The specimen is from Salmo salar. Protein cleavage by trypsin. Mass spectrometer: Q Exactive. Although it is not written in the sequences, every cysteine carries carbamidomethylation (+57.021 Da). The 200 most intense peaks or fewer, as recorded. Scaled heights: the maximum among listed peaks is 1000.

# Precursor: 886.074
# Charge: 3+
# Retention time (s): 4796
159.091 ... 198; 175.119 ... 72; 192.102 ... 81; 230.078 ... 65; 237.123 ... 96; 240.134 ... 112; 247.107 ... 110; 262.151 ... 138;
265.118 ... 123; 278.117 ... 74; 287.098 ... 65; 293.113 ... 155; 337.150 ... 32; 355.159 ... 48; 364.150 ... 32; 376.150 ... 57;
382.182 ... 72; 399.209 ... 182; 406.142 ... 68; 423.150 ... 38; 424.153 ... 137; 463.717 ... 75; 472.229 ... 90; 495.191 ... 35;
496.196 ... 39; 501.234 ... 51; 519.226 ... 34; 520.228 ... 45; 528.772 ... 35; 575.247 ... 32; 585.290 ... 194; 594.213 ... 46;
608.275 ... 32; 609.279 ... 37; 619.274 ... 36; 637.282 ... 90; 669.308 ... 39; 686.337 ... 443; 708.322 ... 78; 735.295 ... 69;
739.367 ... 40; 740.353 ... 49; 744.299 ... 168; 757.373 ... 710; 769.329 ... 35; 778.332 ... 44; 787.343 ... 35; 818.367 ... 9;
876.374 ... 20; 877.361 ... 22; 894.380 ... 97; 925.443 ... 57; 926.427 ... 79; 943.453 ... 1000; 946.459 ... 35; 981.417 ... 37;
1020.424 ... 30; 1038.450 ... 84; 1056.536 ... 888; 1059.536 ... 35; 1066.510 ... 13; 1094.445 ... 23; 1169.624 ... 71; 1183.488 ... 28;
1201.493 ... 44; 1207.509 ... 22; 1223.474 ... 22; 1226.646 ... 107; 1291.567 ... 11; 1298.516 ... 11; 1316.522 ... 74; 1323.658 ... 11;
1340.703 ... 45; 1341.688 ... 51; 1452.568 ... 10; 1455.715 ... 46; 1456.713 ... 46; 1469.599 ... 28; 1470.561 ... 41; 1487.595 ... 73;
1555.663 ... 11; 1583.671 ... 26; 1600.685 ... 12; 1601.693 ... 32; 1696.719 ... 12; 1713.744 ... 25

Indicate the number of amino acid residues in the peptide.
It has 23 residues.

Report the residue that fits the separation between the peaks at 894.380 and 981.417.
The residue mass of serine (S) is 87.032, which matches the gap of 87.037.

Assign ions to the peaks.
[(175.119, "y1"), (262.151, "y2"), (399.209, "y3"), (585.290, "y4"), (686.337, "y5"), (757.373, "y6"), (943.453, "y7"), (472.229, "y7²⁺"), (1056.536, "y8"), (528.772, "y8²⁺"), (1169.624, "y9"), (1226.646, "y10"), (1455.715, "y12"), (265.118, "b2"), (637.282, "b5"), (708.322, "b6"), (894.380, "b8"), (981.417, "b9"), (1038.450, "b10"), (1201.493, "b11"), (1316.522, "b12"), (1487.595, "b14"), (744.299, "b14²⁺"), (1600.685, "b15"), (1713.744, "b16"), (382.182, "y3-NH3"), (669.308, "y5-NH3"), (739.367, "y6-H2O"), (740.353, "y6-NH3"), (925.443, "y7-H2O"), (926.427, "y7-NH3"), (463.717, "y7-NH3²⁺"), (1323.658, "y11-NH3"), (247.107, "b2-H2O"), (376.150, "b3-H2O"), (619.274, "b5-H2O"), (876.374, "b8-H2O"), (877.361, "b8-NH3"), (1020.424, "b10-H2O"), (1183.488, "b11-H2O"), (1298.516, "b12-H2O"), (1469.599, "b14-H2O"), (1470.561, "b14-NH3"), (735.295, "b14-H2O²⁺"), (1696.719, "b16-NH3"), (237.123, "a2"), (230.078, "internal DN"), (287.098, "internal DNG"), (423.150, "internal SGYD"), (159.091, "immonium W"), (1456.713, "y12 iso1")]

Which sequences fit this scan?
YTEKDAGESGYDNGIIWATWHSR
Certainty: confident, 99%